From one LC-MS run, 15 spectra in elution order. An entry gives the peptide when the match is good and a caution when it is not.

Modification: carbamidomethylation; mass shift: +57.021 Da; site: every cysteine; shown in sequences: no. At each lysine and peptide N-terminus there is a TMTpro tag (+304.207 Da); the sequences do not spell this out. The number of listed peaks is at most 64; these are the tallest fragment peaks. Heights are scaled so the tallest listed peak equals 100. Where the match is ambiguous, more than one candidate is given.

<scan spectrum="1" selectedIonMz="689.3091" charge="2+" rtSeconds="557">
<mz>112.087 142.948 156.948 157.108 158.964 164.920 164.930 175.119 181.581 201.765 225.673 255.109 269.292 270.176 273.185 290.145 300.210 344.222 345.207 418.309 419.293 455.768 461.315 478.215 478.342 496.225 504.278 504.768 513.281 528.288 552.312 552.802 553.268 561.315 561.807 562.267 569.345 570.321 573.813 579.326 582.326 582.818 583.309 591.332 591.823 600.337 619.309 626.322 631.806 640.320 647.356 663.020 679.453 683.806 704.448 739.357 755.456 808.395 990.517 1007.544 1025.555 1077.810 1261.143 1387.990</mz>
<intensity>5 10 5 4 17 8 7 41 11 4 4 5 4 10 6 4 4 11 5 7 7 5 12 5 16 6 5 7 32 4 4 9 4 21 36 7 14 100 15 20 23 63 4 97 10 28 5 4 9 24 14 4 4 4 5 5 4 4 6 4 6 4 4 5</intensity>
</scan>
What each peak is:
* 175.119 = y1
* 290.145 = y2
* 461.315 = b1
* 157.108 = y1-H2O
* 496.225 = y4-H3PO4
* 553.268 = b6-H3PO4 2+
* 640.320 = precursor-H3PO4 2+
* 112.087 = R-NH3 immonium
Suggested sequence: RS[Phospho]RS[Phospho]HDR
Confidence: probable

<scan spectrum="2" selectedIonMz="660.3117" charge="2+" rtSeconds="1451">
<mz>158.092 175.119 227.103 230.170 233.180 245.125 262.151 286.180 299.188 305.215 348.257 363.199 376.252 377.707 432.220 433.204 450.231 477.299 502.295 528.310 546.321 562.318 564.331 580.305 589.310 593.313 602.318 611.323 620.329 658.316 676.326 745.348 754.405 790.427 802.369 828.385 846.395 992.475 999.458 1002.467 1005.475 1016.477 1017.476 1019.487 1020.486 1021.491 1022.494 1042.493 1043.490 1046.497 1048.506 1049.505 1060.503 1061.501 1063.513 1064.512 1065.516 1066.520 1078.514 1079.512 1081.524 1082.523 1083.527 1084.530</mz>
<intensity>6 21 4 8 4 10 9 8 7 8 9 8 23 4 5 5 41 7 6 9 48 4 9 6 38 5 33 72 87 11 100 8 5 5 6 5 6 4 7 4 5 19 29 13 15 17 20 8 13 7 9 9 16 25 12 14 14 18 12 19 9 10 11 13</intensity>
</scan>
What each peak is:
* 175.119 = y1
* 262.151 = y2
* 363.199 = y3
* 450.231 = y4
* 676.326 = y6
* 376.252 = b1
* 477.299 = b2
* 158.092 = y1-NH3
* 245.125 = y2-NH3
* 432.220 = y4-H2O
* 433.204 = y4-NH3
* 658.316 = y6-H2O
* 745.348 = y7-H3PO4
* 846.395 = y8-H3PO4
* 546.321 = b3-H3PO4
* 348.257 = a1
* 611.323 = precursor-H3PO4 2+
* 305.215 = intact tag
Suggested sequence: ATS[Phospho]PESTSR
Confidence: probable

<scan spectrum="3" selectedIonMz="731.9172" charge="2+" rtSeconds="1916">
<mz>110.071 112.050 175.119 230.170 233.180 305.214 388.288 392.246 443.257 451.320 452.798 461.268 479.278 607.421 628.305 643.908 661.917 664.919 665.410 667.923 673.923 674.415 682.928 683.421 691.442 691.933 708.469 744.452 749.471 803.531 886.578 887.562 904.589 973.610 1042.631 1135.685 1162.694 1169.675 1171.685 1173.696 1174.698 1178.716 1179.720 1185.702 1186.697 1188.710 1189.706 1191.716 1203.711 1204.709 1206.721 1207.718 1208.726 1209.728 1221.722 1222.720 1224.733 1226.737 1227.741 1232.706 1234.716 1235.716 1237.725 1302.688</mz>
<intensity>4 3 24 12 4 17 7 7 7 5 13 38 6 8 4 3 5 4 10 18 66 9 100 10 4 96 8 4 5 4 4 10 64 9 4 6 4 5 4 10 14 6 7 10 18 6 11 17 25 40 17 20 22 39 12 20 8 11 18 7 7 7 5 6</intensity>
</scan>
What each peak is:
* 175.119 = y1
* 607.421 = y2
* 708.469 = y3
* 904.589 = y5
* 452.798 = y5 2+
* 392.246 = b1
* 691.442 = y3-NH3
* 886.578 = y5-H2O
* 887.562 = y5-NH3
* 973.610 = y6-H3PO4
* 461.268 = b2-H3PO4
* 628.305 = a3
* 682.928 = precursor-H3PO4 2+
* 305.214 = intact tag
Suggested sequence: SS[Phospho]PVTKR
Confidence: secure

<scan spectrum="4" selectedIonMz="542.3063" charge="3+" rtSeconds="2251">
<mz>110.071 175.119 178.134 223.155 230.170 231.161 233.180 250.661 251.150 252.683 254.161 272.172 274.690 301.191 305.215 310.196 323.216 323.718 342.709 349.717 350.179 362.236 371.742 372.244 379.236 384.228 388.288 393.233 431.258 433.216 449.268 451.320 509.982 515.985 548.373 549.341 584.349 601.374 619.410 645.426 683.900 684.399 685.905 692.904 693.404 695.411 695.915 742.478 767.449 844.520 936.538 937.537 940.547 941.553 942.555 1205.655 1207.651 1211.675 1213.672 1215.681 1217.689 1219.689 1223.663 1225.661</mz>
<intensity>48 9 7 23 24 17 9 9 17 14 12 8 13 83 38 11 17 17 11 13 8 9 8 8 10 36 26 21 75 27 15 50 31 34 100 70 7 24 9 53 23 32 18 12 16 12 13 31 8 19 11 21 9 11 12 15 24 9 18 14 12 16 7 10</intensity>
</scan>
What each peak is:
* 451.320 = y1
* 548.373 = y2
* 274.690 = y2 2+
* 645.426 = y3
* 323.216 = y3 2+
* 742.478 = y4
* 371.742 = y4 2+
* 231.161 = b1 2+
* 350.179 = b3 2+
* 601.374 = b3-H3PO4
* 301.191 = b3-H3PO4 2+
* 349.717 = b4-H3PO4 2+
* 393.233 = b5-H3PO4 2+
* 433.216 = b5-H2O 2+
* 305.215 = intact tag
Suggested sequence: RAS[Phospho]PSPPPK
Confidence: secure

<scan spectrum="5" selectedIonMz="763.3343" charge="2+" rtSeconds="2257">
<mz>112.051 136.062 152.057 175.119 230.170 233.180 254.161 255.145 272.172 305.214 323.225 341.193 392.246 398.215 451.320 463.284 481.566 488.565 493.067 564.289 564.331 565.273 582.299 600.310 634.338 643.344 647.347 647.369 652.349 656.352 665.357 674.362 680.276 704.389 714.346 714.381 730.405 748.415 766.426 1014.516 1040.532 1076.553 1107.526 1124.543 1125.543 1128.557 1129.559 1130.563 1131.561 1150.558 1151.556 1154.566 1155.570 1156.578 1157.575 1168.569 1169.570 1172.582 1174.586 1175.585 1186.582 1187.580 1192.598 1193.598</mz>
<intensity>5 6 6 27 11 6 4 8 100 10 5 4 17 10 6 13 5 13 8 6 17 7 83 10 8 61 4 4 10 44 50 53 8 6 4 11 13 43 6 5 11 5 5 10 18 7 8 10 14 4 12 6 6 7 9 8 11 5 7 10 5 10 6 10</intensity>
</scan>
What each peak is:
* 175.119 = y1
* 272.172 = y2
* 680.276 = y6
* 392.246 = b1
* 463.284 = b2
* 564.331 = b3
* 254.161 = y2-H2O
* 255.145 = y2-NH3
* 341.193 = y3-H3PO4
* 398.215 = y4-H3PO4
* 582.299 = y6-H3PO4
* 647.369 = b4-H2O
* 748.415 = b5-H3PO4
* 714.346 = precursor-H3PO4 2+
* 305.214 = intact tag
Suggested sequence: SATTT[Phospho]PSGS[Phospho]PR
Confidence: probable
Competing matches: SATT[Phospho]TPSGS[Phospho]PR - outside chance
The site of the modification is ambiguous.

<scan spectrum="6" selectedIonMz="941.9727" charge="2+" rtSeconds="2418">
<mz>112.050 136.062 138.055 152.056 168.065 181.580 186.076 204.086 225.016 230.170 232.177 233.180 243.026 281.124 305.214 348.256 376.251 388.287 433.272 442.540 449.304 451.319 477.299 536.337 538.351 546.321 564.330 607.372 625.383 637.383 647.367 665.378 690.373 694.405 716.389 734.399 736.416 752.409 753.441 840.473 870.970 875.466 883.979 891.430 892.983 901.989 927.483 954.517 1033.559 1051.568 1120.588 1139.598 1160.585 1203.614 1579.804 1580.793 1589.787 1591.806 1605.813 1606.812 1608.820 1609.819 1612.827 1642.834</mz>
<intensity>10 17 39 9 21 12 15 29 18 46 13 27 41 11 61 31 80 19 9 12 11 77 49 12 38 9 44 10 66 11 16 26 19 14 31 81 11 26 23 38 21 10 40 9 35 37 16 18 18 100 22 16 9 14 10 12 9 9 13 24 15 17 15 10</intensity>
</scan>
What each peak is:
* 451.319 = y1
* 538.351 = y2
* 625.383 = y3
* 753.441 = y4
* 840.473 = y5
* 954.517 = y6
* 1051.568 = y7
* 376.251 = b1
* 477.299 = b2
* 564.330 = b3
* 665.378 = b4
* 607.372 = y3-H2O
* 736.416 = y4-NH3
* 1033.559 = y7-H2O
* 1120.588 = y8-H3PO4
* 546.321 = b3-H2O
* 647.367 = b4-H2O
* 734.399 = b5-H3PO4
* 1160.585 = b9-H3PO4
* 348.256 = a1
* 449.304 = a2
* 536.337 = a3
* 637.383 = a4
* 892.983 = precursor-H3PO4 2+
* 305.214 = intact tag
Suggested sequence: ATSTS[Phospho]PNSQSSK
Confidence: secure

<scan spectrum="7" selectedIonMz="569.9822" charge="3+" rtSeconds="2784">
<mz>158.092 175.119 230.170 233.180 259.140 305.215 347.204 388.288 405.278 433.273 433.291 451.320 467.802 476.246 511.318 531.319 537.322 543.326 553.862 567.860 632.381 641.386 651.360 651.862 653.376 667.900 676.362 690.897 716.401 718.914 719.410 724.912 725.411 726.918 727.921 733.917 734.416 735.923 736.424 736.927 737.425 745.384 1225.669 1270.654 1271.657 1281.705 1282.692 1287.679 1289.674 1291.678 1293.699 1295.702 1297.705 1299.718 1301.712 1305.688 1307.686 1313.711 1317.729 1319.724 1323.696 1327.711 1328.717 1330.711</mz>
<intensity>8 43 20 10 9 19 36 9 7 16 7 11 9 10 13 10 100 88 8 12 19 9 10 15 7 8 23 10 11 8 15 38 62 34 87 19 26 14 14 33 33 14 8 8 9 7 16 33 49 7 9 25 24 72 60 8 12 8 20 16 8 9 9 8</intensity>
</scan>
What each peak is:
* 175.119 = y1
* 347.204 = y3
* 476.246 = y4
* 676.362 = y6
* 433.273 = b1
* 433.291 = b2 2+
* 158.092 = y1-NH3
* 259.140 = y2-NH3
* 745.384 = y7-H3PO4
* 467.802 = b3-H3PO4 2+
* 511.318 = b4-H3PO4 2+
* 567.860 = b5-H3PO4 2+
* 632.381 = b6-H3PO4 2+
* 667.900 = b7-H3PO4 2+
* 405.278 = a1
* 537.322 = precursor-H3PO4 3+
* 305.215 = intact tag
Suggested sequence: QKS[Phospho]SLEATR
Confidence: secure

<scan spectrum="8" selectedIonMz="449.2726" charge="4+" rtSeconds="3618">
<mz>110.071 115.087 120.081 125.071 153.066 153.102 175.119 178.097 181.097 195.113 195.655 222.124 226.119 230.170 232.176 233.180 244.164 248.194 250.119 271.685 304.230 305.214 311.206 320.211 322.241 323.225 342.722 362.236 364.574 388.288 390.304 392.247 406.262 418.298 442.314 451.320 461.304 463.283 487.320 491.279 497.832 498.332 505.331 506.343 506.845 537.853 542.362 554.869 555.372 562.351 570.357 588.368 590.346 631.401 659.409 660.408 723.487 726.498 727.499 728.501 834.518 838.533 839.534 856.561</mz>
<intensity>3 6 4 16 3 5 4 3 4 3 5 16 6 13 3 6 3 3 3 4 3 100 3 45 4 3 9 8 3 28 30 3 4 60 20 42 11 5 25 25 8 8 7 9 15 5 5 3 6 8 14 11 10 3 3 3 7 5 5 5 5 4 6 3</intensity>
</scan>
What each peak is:
* 451.320 = y1
* 442.314 = y2 2+
* 506.343 = y3 2+
* 554.869 = y4 2+
* 418.298 = b1
* 505.331 = b2
* 497.832 = y3-NH3 2+
* 487.320 = b2-H2O
* 588.368 = b3-H3PO4
* 390.304 = a1
* 305.214 = intact tag
* 498.332 = y3-NH3 2+ isotope
Suggested sequence: LST[Phospho]PQKK
Confidence: probable
Competing matches: LS[Phospho]TPQKK - outside chance
The site of the modification is ambiguous.

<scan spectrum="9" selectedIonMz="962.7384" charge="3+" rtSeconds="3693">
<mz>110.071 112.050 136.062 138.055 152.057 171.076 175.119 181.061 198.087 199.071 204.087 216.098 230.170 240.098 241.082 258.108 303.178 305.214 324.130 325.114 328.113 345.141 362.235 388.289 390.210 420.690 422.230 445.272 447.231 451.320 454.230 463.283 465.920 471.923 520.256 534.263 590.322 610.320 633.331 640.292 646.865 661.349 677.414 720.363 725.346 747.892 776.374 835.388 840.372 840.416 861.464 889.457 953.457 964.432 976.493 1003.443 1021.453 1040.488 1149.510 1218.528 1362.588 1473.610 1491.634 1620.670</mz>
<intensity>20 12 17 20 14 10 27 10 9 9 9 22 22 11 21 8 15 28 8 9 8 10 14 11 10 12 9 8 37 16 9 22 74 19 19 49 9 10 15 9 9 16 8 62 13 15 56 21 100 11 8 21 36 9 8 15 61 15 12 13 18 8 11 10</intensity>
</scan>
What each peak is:
* 175.119 = y1
* 303.178 = y2
* 390.210 = y3
* 447.231 = y4
* 534.263 = y5
* 633.331 = y6
* 720.363 = y7
* 835.388 = y8
* 964.432 = y9
* 1021.453 = y10
* 1149.510 = y11
* 362.235 = b1
* 463.283 = b2
* 610.320 = b3
* 725.346 = b4
* 840.372 = b5
* 953.457 = b6
* 1040.488 = b7
* 1003.443 = y10-H2O
* 1218.528 = y12-H3PO4
* 1362.588 = y14-H3PO4
* 1491.634 = y15-H3PO4
* 1620.670 = y16-H3PO4
* 445.272 = b2-H2O
* 661.349 = b4-CH4SO
* 776.374 = b5-CH4SO
* 889.457 = b6-CH4SO
* 976.493 = b7-CH4SO
* 198.087 = internal SQ-H2O
* 216.098 = internal SQ
* 240.098 = internal QE-H2O
* 258.108 = internal QE
* 345.141 = internal SQE
* 305.214 = intact tag
Suggested sequence: GTM[Oxidation]DDISQEEGSS[Phospho]QGEDSVSGSQR
Confidence: probable
Competing matches: GTM[Oxidation]DDISQEEGS[Phospho]SQGEDSVSGSQR - outside chance
The site of the modification is ambiguous.

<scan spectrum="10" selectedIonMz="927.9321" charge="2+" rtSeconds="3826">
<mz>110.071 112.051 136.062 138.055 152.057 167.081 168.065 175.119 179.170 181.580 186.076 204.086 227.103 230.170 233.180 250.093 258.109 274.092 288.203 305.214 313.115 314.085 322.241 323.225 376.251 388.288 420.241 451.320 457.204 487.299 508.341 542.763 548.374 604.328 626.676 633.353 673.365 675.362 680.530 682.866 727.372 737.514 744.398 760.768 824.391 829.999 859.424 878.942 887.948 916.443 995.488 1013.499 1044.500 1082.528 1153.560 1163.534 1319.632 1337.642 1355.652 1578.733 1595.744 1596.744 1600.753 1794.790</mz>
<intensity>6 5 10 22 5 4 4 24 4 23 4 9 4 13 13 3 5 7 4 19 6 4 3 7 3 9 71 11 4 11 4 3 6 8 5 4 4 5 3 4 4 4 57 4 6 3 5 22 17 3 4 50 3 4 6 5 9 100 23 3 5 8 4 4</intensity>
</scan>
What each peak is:
* 175.119 = y1
* 288.203 = y2
* 487.299 = y4
* 673.365 = y6
* 744.398 = y7
* 859.424 = y8
* 916.443 = y9
* 1013.499 = y10
* 420.241 = b1
* 604.328 = b3
* 675.362 = b4
* 727.372 = y7-NH3
* 995.488 = y10-H2O
* 1082.528 = y11-H3PO4
* 1153.560 = y12-H3PO4
* 1337.642 = y14-H3PO4
* 878.942 = precursor-H3PO4 2+
* 258.109 = internal EQ
* 305.214 = intact tag
Suggested sequence: DPSAS[Phospho]PGDAGEQAIR
Confidence: secure

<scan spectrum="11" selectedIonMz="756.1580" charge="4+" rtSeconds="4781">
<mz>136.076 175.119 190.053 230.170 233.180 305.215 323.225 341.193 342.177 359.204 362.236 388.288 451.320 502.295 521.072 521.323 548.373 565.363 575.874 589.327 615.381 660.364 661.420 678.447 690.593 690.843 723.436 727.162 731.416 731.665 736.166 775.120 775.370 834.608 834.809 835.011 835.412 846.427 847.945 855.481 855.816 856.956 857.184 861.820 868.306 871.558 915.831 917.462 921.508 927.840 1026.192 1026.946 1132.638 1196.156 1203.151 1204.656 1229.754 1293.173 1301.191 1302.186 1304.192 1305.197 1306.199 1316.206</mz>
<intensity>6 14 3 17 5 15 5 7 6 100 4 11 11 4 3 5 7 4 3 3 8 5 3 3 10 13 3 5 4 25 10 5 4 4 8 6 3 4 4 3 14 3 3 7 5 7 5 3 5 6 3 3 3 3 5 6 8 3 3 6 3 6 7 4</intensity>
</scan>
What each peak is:
* 175.119 = y1
* 359.204 = y3
* 1229.754 = y8
* 615.381 = y8 2+
* 1132.638 = y15 2+
* 362.236 = b1
* 341.193 = y3-H2O
* 342.177 = y3-NH3
* 1203.151 = y17-NH3 2+
* 502.295 = b3-H3PO4
* 589.327 = b4-H3PO4
* 660.364 = b5-H3PO4
* 846.427 = b7-H3PO4
* 917.462 = b8-H3PO4
* 847.945 = b12-H3PO4 2+
* 731.665 = precursor-H3PO4 4+
* 661.420 = internal KLD
* 871.558 = internal PLKLD
* 305.215 = intact tag
Suggested sequence: GAS[Phospho]SAGEASEKEPLKLDPSR
Confidence: favoured
Competing matches: GASS[Phospho]AGEASEKEPLKLDPSR - outside chance
The site of the modification is ambiguous.

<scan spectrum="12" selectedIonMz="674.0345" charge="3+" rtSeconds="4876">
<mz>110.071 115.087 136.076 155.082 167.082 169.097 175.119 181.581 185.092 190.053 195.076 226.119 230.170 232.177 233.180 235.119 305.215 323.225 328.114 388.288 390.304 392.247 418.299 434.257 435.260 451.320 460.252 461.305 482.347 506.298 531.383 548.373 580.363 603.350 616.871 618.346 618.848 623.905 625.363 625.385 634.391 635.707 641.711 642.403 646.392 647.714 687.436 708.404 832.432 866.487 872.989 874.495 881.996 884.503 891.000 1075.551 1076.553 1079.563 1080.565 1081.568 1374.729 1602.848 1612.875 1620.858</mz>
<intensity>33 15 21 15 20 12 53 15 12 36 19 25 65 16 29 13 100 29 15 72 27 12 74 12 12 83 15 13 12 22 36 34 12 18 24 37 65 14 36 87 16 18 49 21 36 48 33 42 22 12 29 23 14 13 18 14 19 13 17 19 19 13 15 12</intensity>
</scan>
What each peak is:
* 175.119 = y1
* 618.346 = y8 2+
* 418.299 = b1
* 531.383 = b2
* 687.436 = b4-H3PO4
* 874.495 = b11-H3PO4 2+
* 390.304 = a1
* 305.215 = intact tag
Suggested sequence: LLSS[Phospho]PGKNISCR
Confidence: favoured
Competing matches: LLS[Phospho]SPGKNISCR - outside chance
The site of the modification is ambiguous.

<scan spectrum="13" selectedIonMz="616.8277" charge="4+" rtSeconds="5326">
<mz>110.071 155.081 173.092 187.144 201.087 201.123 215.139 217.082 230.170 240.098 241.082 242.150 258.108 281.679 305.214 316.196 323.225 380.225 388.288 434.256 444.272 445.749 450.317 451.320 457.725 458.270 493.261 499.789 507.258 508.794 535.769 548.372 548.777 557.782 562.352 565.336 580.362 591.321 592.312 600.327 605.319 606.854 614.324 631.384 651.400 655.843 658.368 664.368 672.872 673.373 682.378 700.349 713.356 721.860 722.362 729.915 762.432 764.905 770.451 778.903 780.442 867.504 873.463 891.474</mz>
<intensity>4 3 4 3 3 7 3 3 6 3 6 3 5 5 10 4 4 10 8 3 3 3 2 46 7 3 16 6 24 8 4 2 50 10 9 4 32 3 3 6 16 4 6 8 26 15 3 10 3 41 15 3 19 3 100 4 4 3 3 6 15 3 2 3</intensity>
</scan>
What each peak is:
* 451.320 = y1
* 580.362 = y2
* 651.400 = y3
* 780.442 = y4
* 457.725 = b5 2+
* 507.258 = b6 2+
* 557.782 = b7 2+
* 614.324 = b8 2+
* 722.362 = b10 2+
* 778.903 = b11 2+
* 562.352 = y2-H2O
* 281.679 = y2-H2O 2+
* 762.432 = y4-H2O
* 891.474 = y5-NH3
* 445.749 = y5-H2O 2+
* 631.384 = b3-H3PO4
* 316.196 = b3-H3PO4 2+
* 380.225 = b4-H3PO4 2+
* 458.270 = b6-H3PO4 2+
* 508.794 = b7-H3PO4 2+
* 548.777 = b7-H2O 2+
* 565.336 = b8-H3PO4 2+
* 605.319 = b8-H2O 2+
* 655.843 = b9-H2O 2+
* 673.373 = b10-H3PO4 2+
* 713.356 = b10-H2O 2+
* 729.915 = b11-H3PO4 2+
* 173.092 = internal EA-CO
* 187.144 = internal TL-CO
* 201.087 = internal EA
* 201.123 = internal VT
* 215.139 = internal TL
* 217.082 = internal TD
* 240.098 = internal QE-H2O
* 242.150 = internal LQ
* 258.108 = internal QE
* 305.214 = intact tag
Suggested sequence: RS[Phospho]TQGVTLTDLQEAEK
Confidence: uncertain
Competing matches: RST[Phospho]QGVTLTDLQEAEK - uncertain
The site of the modification is ambiguous.

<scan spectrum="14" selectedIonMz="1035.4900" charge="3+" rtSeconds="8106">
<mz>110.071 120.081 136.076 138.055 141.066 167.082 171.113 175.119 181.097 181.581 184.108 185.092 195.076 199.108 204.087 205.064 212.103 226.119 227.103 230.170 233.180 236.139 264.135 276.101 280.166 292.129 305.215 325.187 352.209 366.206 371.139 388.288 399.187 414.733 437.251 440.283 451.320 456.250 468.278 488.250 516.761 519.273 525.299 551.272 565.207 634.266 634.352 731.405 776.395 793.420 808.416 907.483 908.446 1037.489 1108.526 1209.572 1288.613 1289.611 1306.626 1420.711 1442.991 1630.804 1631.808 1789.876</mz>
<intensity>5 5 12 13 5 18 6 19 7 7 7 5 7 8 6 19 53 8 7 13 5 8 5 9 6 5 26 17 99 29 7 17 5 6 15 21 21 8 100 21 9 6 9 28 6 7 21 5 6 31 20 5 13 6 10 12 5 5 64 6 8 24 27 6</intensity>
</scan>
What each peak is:
* 175.119 = y1
* 437.251 = y3
* 793.420 = y6
* 908.446 = y7
* 1037.489 = y8
* 1108.526 = y9
* 1209.572 = y10
* 1306.626 = y11
* 1630.804 = y14
* 468.278 = b1
* 776.395 = y6-NH3
* 1288.613 = y11-H2O
* 1289.611 = y11-NH3
* 634.352 = b3-H3PO4
* 731.405 = b4-H3PO4
* 440.283 = a1
* 325.187 = internal PNL
* 399.187 = internal PTAE
* 136.076 = Y immonium
* 305.215 = intact tag
* 1631.808 = y14 isotope
Suggested sequence: YPS[Phospho]PPM[Oxidation]GSVSAPNLPTAEDNLEYVR
Confidence: secure

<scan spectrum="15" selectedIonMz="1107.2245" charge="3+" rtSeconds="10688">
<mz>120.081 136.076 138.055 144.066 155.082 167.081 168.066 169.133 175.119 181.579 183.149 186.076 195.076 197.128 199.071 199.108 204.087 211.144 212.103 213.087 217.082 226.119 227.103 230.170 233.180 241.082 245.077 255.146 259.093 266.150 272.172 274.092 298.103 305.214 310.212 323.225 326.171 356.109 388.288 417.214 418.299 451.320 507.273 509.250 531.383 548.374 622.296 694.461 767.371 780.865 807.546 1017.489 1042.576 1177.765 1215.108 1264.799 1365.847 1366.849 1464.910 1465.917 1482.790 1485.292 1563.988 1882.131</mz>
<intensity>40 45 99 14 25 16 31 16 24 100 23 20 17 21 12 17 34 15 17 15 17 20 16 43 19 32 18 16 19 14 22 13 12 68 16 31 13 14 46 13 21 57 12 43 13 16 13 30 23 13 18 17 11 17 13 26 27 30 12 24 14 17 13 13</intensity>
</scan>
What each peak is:
* 175.119 = y1
* 272.172 = y2
* 694.461 = y6
* 807.546 = y7
* 1177.765 = y11
* 1264.799 = y12
* 1365.847 = y13
* 1464.910 = y14
* 1563.988 = y15
* 507.273 = b2
* 255.146 = y2-NH3
* 136.076 = Y immonium
* 305.214 = intact tag
* 1366.849 = y13 isotope
Suggested sequence: SDS[Phospho]RSES[Phospho]PEPGYVVTSSGLLLPVLLPR
Confidence: outside chance
Competing matches: SDSRS[Phospho]ES[Phospho]PEPGYVVTSSGLLLPVLLPR - outside chance; SDSRSES[Phospho]PEPGY[Phospho]VVTSSGLLLPVLLPR - outside chance
The site of the modification is ambiguous.

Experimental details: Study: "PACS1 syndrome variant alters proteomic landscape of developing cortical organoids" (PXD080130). This one is from Homo sapiens. Protein digestion was performed with trypsin. Fragmentation: HCD; instrument: Orbitrap Fusion Lumos.